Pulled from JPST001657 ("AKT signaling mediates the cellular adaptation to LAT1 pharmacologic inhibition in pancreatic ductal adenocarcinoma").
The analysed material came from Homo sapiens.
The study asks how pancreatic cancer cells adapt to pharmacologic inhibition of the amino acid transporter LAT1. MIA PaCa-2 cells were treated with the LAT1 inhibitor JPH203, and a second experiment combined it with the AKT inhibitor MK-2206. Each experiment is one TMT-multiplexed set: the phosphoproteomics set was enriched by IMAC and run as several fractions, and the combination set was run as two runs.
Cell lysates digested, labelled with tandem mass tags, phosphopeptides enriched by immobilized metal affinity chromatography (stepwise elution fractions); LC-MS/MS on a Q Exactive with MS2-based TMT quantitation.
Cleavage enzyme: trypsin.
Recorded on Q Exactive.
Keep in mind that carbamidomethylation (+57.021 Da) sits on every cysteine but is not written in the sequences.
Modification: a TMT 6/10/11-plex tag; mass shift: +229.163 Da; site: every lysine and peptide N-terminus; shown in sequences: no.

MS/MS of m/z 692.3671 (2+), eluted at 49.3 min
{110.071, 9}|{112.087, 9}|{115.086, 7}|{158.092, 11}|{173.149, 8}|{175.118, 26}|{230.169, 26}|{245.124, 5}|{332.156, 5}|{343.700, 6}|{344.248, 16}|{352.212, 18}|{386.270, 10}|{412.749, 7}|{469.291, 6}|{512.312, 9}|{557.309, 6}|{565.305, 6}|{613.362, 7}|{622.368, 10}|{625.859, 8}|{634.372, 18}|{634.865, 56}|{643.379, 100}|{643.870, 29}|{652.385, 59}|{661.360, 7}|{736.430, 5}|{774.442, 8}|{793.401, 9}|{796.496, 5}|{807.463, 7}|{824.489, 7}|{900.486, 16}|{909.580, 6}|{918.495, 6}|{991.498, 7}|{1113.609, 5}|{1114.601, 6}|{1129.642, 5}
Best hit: RGS(ph)IGAALSSR
Certainty: 99%
PTMs: phosphorylation on S3
Molecular formula: C51[13C]4H100N18[15N]O20P
Explained intensity: 44%
Bonds covered: 4 of 10
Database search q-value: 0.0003
Protein: Zinc finger protein 839 (ZNF839, A8K0R7)
Position in protein: 572-582
Species: Homo sapiens
Observed mass: 1382.720 Da
Stretches of unproven order: G2-S3, G5-S10
What each peak is:
{110.071, 9} (unknown)|{112.087, 9} (R-NH3 immonium)|{115.086, 7} (unknown)|{158.092, 11} (y1-NH3)|{173.149, 8} (unknown)|{175.118, 26} (y1)|{230.169, 26} (cleaved tag)|{245.124, 5} (y2-NH3)|{332.156, 5} (y3-NH3)|{343.700, 6} (unknown)|{344.248, 16} (unknown)|{352.212, 18} (unknown)|{386.270, 10} (b1)|{412.749, 7} (b7-H3PO4 2+)|{469.291, 6} (b8-H3PO4 2+)|{512.312, 9} (b3-H3PO4)|{557.309, 6} (unknown)|{565.305, 6} (unknown)|{613.362, 7} (unknown)|{622.368, 10} (unknown)|{625.859, 8} (unknown)|{634.372, 18} (unknown)|{634.865, 56} (unknown)|{643.379, 100} (precursor-H3PO4 2+)|{643.870, 29} (unknown)|{652.385, 59} (unknown)|{661.360, 7} (y7)|{736.430, 5} (unknown)|{774.442, 8} (y8)|{793.401, 9} (unknown)|{796.496, 5} (unknown)|{807.463, 7} (unknown)|{824.489, 7} (b7-H3PO4)|{900.486, 16} (y10-H3PO4)|{909.580, 6} (unknown)|{918.495, 6} (unknown)|{991.498, 7} (unknown)|{1113.609, 5} (unknown)|{1114.601, 6} (unknown)|{1129.642, 5} (unknown)